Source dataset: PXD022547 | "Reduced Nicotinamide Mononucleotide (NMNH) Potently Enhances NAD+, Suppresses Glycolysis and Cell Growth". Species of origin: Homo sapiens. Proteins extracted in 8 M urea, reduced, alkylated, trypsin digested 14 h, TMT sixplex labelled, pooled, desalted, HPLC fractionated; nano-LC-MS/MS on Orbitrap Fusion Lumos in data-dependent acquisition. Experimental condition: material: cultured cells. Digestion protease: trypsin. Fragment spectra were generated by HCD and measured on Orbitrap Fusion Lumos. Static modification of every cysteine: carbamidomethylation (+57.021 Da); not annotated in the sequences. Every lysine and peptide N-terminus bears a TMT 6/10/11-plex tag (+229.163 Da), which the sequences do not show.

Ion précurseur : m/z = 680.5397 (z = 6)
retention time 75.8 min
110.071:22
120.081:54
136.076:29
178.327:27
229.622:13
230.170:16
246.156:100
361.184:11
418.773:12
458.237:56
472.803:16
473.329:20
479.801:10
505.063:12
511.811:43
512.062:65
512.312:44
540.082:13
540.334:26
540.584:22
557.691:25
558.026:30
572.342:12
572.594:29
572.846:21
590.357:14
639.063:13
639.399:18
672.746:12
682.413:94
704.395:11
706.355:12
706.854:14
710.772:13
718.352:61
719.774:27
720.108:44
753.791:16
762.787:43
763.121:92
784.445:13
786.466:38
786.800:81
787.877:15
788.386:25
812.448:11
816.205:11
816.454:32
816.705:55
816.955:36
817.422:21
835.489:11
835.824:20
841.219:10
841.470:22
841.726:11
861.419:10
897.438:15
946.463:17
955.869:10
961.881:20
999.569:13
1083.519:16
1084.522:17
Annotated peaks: 246.156 -> y2 +AR, 361.184 -> y3 +D, 458.237 -> y4 +P, 229.622 -> y4++, 718.352 -> y6 +PY, 817.422 -> y7 +V, 946.463 -> y8 +E, 1083.519 -> y9 +H, 706.355 -> y12++ +TNL, 787.877 -> y13++ +Y, 861.419 -> y14++ +F, 557.691 -> b8+++, 639.063 -> b10+++ +PF, 719.774 -> b12+++ +EL, 762.787 -> b13+++ +E, 786.466 -> b14+++ +A, 835.489 -> b15+++ +F, 110.071 -> immonium H, 120.081 -> immonium F, 136.076 -> immonium Y, 230.170 -> whole tag, 558.026 -> b8+++ 13C, 639.399 -> b10+++ 13C, 706.854 -> y12++ 13C, 720.108 -> b12+++ 13C, 763.121 -> b13+++ 13C, 786.800 -> b14+++ 13C, 788.386 -> y13++ 13C, 835.824 -> b15+++ 13C, 1084.522 -> y9 13C
Candidate: VITFHKKEPFELEAFYTNLHEVPYPDAR (near certain)
Backbone bonds with an ion: 14 of 27
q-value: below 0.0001
Protein match: Heat shock 70 kDa protein 4L (HSPA4L, O95757)
Residues: 431-458